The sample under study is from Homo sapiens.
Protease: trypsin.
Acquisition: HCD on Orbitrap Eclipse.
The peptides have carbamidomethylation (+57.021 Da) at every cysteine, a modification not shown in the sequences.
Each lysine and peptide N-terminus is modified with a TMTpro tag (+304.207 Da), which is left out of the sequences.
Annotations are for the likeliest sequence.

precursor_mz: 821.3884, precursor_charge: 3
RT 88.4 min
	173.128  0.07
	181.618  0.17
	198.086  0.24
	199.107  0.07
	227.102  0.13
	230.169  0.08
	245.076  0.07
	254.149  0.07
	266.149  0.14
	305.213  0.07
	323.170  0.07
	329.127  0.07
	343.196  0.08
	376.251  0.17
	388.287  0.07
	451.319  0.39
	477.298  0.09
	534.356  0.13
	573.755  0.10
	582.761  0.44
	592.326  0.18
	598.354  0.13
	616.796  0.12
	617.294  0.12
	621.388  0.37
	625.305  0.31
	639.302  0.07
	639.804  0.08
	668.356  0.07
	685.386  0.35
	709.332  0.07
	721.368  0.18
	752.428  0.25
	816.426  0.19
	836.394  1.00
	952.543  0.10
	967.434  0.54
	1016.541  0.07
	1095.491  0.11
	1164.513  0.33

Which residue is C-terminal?
Lysine, symbol K.

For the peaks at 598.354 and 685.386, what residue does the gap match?
Peak-to-peak difference 87.032; matches serine (S), residue mass 87.032.

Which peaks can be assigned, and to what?
451.32 y1 +K | 598.35 y2 +M[+15.9949] | 685.39 y3 +S | 343.20 y3²⁺ | 816.43 y4 +M | 1016.54 y6 +SL | 376.25 b1 +A | 477.30 b2 +T | 592.33 b3 +D | 721.37 b4 +E | 836.39 b5 +D | 967.43 b6 +M | 1095.49 b7 +Q | 534.36 y2-CH4SO | 621.39 y3-CH4SO | 668.36 y3-NH3 | 752.43 y4-CH4SO | 952.54 y6-CH4SO | 1164.51 b8-H3PO4 | 245.08 int. DE | 305.21 cleaved tag

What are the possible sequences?
* ATDEDMQS[+79.9663]LASLMSM[+15.9949]K (confident)